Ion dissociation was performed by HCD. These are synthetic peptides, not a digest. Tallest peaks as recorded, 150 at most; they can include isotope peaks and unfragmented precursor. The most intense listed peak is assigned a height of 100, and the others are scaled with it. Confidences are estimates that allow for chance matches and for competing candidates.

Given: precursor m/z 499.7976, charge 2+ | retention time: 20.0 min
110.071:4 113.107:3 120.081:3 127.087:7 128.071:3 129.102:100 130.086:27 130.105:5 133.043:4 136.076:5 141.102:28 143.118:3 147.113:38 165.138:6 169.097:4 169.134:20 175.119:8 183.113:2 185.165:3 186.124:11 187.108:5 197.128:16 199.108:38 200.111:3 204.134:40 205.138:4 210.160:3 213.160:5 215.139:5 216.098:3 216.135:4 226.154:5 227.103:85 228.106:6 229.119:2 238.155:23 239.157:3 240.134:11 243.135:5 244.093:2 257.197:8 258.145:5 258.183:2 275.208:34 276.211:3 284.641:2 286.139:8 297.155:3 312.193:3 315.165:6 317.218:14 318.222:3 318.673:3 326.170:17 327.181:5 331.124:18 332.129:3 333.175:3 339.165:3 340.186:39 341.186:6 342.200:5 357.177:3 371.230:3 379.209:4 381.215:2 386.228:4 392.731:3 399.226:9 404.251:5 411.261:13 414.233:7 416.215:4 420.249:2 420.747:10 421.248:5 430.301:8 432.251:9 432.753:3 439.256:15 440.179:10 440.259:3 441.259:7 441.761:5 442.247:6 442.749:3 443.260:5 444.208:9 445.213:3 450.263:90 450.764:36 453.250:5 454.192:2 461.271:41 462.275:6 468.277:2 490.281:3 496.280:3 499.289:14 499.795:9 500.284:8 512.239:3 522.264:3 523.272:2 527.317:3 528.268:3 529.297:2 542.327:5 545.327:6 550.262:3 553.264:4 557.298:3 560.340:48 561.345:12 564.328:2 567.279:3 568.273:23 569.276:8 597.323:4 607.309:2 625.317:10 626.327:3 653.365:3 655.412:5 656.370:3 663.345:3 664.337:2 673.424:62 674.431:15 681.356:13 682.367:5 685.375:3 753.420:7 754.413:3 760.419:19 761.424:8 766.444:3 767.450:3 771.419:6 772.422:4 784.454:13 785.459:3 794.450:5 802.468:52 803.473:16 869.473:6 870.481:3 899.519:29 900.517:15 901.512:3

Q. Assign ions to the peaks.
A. y1 +K 147.11, y2 +K 275.21, y3 +E 404.25, y4 +G 461.27, y5 +V 560.34, y6 +I 673.42, y7 +E 802.47, y8 +P 899.52, y8++ 450.26, b2 +VP 197.13, b3 +E 326.17, b4 +I 439.26, y1-H2O 129.10, y1-NH3 130.09, y2-H2O 257.20, y2-NH3 258.18, y4-H2O 443.26, y5-H2O 542.33, y6-H2O 655.41, y7-H2O 784.45, y7-H2O++ 392.73, y8-H2O++ 441.26, a2 169.13, a4 411.26, p++ 499.80, int IV-CO 185.17, int PE-CO 199.11, int IV 213.16, int EI-CO 215.14, int PE 227.10, int EK-H2O 240.13, int EI 243.14, int EK 258.15, int VGE 286.14, int GEK-H2O 297.16, int GEK 315.17, int PEI 340.19, int EIV 342.20, int EIVG 399.23, int VGEK 414.23, int PEIVG 496.28, int PEIVGE 625.32, y1-H2O iso1 130.11, int PE-CO iso1 200.11, int PE iso1 228.11, y2 iso1 276.21, int PEI iso1 341.19, b4 iso1 440.26, y8-H2O++ iso1 441.76, y8++ iso1 450.76, y4 iso1 462.28, y5 iso1 561.35, y6 iso1 674.43, y7-H2O iso1 785.46, y7 iso1 803.47, y8 iso1 900.52, y8 iso2 901.51

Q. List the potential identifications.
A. {"VPEIVGEKK": "99%"}

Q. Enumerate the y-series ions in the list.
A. y1, y2, y3, y4, y5, y6, y7 and y8.

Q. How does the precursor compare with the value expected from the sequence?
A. Calculated m/z 499.7977 implies an error of -0.1 ppm.